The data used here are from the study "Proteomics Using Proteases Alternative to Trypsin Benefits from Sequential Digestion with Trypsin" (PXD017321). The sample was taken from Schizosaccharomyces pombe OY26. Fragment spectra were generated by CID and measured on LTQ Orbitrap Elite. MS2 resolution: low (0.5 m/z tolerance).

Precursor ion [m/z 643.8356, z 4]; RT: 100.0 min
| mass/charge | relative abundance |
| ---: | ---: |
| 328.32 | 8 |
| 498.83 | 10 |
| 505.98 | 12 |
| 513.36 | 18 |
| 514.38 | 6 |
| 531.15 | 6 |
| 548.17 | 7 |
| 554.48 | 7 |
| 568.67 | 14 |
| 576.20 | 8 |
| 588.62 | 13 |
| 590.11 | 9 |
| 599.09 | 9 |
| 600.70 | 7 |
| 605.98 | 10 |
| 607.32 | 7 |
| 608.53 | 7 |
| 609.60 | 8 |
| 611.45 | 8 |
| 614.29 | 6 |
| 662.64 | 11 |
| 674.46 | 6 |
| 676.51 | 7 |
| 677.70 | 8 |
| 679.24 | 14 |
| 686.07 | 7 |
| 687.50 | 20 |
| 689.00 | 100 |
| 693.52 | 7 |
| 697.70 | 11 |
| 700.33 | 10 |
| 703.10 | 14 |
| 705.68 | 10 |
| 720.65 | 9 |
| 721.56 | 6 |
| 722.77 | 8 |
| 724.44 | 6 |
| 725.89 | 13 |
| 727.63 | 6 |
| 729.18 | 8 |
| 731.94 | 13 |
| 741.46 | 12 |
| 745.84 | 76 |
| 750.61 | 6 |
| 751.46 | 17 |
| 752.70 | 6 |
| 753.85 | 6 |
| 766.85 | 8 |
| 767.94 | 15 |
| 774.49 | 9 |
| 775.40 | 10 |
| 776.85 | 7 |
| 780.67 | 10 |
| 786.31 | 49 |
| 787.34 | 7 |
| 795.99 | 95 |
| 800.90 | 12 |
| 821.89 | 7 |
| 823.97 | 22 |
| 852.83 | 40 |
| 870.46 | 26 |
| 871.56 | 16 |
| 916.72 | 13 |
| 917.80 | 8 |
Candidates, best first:
* DGKIVPMEITISLLETKMKEC[+57.0215]H, probable, 90%
PTMs: carbamidomethylation on C21
Elemental formula: C111H190N28O35S3
Theoretical neutral mass: 2571.3111 Da
Explained intensity: 13%
Protein: Uridylate kinase (SPCC1795.05c, O59771)
Protein positions: 59-80
Observed mass: 2571.313 Da
Residues the ladder does not order: D1-I4, P6-M7, I9-H22
Explained peaks: 568.67 y14^3+, 916.72 y15^2+, 720.65 y18^3+, 513.36 b5, 741.46 b7, 870.46 b8, 724.44 b7-NH3, 514.38 b5 isotope, 871.56 b8 isotope